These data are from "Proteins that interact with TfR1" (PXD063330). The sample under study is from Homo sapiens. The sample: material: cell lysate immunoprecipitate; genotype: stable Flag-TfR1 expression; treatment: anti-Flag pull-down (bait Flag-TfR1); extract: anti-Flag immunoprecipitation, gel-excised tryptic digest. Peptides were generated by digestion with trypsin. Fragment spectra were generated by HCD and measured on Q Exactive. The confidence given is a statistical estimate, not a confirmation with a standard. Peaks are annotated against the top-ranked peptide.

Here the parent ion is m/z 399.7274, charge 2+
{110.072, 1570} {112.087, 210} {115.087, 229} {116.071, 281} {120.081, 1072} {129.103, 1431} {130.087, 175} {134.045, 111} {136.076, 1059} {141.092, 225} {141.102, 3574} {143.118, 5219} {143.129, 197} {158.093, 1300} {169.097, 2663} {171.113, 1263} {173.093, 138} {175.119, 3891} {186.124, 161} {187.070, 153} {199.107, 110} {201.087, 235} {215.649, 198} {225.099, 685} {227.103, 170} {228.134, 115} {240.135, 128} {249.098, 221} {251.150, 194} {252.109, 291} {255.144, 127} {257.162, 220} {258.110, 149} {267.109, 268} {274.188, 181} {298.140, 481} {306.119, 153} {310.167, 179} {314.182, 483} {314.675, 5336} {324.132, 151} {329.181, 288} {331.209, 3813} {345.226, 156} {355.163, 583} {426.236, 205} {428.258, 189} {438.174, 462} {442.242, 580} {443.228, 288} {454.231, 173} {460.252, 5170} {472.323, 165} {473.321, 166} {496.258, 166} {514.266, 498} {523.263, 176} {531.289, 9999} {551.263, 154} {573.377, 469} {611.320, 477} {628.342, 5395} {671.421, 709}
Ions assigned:
m/z 175.12: y1 +R
m/z 274.19: y2 +V
m/z 331.21: y3 +G
m/z 460.25: y4 +E
m/z 531.29: y5 +A
m/z 628.34: y6 +P
m/z 314.68: y6++
m/z 171.11: b2 +AV
m/z 158.09: y1-NH3
m/z 257.16: y2-NH3
m/z 314.18: y3-NH3
m/z 442.24: y4-H2O
m/z 443.23: y4-NH3
m/z 514.27: y5-NH3
m/z 611.32: y6-NH3
m/z 143.12: a2
m/z 141.10: int. PA-CO
m/z 169.10: int. PA
m/z 173.09: int. AE-CO
m/z 187.07: int. EG
m/z 201.09: int. AE
m/z 258.11: int. AEG
m/z 298.14: int. PAE
m/z 355.16: int. PAEG
m/z 454.23: int. PAEGV
m/z 112.09: imm R-NH3
ID: AVPAEGVR
Match confidence: 99%
Other candidates: none found
Chemical formula: C34H59N11O11
Calculated mass: 797.4396 Da
Bonds covered: 6 of 7
Protein match: Mannosyl-oligosaccharide glucosidase (MOGS, Q13724)
Location: 10-17
Taxon: Homo sapiens
Measured neutral mass: 797.440 Da
Stretches of unproven order: A1-V2